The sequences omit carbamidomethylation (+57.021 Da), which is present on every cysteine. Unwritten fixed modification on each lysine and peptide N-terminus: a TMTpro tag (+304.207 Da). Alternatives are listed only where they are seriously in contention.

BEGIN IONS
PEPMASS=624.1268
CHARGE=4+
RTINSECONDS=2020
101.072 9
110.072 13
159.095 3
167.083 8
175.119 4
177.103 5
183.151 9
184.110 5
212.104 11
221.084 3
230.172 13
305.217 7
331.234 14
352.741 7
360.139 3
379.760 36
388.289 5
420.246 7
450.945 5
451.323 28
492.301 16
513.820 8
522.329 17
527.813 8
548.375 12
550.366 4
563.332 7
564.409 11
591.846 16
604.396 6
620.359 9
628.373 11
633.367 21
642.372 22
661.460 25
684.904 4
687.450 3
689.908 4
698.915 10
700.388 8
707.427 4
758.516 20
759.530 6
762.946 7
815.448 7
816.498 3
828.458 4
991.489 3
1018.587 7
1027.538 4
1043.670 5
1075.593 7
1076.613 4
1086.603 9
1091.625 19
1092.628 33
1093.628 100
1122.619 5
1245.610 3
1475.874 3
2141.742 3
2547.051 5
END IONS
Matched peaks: 451.323 (y1) | 564.409 (y2) | 661.460 (y3) | 331.234 (y3++) | 758.516 (y4) | 379.760 (y4++) | 492.301 (b3++) | 527.813 (b4++) | 563.332 (b5++) | 591.846 (b6++) | 642.372 (b7++) | 698.915 (b8++) | 762.946 (b9++) | 633.367 (b7-H2O++) | 689.908 (b8-H2O++) | 101.072 (Imm-Q) | 305.217 (cleaved tag)
Shortlist:
1. KMDAAGTLQPNPPLK, 0.99
Elemental formula: C93[13C]21H192N22[15N]6O30S; Error: +7.0 ppm; Share of listed intensity explained: 38%; Backbone bonds with an ion: 11 of 14; Order not fixed by the main ion series: K1-D3, P10-N11

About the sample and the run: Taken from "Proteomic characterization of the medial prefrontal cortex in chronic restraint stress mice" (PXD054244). Source species: Mus musculus. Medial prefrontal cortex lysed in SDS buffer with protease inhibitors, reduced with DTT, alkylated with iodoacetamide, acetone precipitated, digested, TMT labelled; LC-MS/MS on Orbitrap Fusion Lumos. Recorded for this sample: material: medial prefrontal cortex. Digestion protease: trypsin. Instrument of acquisition: Orbitrap Fusion Lumos.